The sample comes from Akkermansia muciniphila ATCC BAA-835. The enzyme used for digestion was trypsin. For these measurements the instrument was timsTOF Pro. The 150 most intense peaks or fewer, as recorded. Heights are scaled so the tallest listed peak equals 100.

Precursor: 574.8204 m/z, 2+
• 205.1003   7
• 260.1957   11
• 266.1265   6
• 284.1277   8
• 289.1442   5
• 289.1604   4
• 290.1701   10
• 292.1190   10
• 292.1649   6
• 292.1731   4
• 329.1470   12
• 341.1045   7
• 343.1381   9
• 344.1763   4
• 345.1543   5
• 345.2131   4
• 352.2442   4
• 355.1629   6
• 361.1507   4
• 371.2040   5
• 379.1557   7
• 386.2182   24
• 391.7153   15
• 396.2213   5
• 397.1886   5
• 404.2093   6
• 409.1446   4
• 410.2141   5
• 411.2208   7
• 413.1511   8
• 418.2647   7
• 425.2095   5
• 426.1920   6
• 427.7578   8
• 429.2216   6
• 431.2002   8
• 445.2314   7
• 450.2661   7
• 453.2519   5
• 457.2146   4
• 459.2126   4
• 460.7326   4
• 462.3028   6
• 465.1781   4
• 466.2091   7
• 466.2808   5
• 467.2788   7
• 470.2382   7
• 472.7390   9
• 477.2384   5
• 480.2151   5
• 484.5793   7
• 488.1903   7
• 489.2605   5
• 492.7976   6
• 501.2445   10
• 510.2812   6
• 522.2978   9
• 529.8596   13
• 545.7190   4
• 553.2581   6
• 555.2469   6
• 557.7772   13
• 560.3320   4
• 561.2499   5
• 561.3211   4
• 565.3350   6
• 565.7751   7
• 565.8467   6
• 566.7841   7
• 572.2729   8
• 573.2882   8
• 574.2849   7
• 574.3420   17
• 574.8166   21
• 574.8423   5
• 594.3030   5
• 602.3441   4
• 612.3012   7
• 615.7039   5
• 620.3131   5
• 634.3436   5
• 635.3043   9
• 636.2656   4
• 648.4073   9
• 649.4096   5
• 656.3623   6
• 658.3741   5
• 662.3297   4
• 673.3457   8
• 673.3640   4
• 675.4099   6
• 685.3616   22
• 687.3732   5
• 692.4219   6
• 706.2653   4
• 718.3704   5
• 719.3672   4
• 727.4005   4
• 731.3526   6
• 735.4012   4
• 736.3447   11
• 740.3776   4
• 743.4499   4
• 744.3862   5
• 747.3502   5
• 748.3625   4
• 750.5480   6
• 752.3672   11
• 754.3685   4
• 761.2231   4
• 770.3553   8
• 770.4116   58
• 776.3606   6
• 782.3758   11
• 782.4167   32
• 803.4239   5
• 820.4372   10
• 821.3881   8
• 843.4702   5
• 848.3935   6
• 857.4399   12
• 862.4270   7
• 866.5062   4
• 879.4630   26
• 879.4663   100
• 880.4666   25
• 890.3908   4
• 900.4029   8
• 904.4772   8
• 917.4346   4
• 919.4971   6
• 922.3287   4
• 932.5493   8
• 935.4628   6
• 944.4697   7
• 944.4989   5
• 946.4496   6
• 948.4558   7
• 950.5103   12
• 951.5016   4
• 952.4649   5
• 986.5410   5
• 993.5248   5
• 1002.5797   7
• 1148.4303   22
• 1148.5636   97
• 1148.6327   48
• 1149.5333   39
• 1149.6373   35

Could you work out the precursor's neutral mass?
(m/z − 1.00728) × 2 = 1147.626 Da.

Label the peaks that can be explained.
- 289.1604: y3 +GGR
- 501.2445: y5 +PD
- 572.2729: y6 +A
- 685.3616: y7 +I
- 782.4167: y8 +P
- 391.7153: y8++
- 879.4663: y9 +P
- 950.5103: y10 +A
- 648.4073: b7
- 555.2469: y6-NH3
- 862.4270: y9-NH3
- 649.4096: b7 isotope
- 880.4666: y9 isotope

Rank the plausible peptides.
VVAPPIAPDGGR [0.98]

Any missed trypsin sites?
Zero missed sites.

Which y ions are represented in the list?
y3, y5, y6, y7, y8, y9 and y10.

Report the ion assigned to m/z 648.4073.
The identity of the m/z 648.4073 peak is b7: the first 7 residues (VVAPPIA), charge 1+.